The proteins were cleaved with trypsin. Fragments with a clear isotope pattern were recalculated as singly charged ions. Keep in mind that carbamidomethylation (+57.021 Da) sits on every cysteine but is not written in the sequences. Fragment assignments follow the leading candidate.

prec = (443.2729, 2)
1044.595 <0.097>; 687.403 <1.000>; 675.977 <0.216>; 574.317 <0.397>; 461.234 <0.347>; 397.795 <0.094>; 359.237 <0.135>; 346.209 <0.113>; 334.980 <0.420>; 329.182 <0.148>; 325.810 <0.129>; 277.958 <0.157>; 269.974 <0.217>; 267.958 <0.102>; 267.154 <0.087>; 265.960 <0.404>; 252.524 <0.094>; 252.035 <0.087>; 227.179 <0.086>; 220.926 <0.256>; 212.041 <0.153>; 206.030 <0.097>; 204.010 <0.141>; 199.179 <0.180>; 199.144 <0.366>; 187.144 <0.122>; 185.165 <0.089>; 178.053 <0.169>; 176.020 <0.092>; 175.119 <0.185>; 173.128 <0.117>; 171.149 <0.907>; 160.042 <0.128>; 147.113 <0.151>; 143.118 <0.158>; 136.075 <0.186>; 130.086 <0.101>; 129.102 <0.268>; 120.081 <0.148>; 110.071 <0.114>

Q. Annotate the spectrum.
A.
129.102: y1-H2O+
130.086: y1-NH3+
147.113: y1+
171.149: a2+
199.144: b2+
329.182: y3-NH3+
346.209: y3+
461.234: y4+
574.317: y5+
687.403: y6+

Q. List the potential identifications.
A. VVLIDQAK
ID confidence: 99%
Competing matches: none found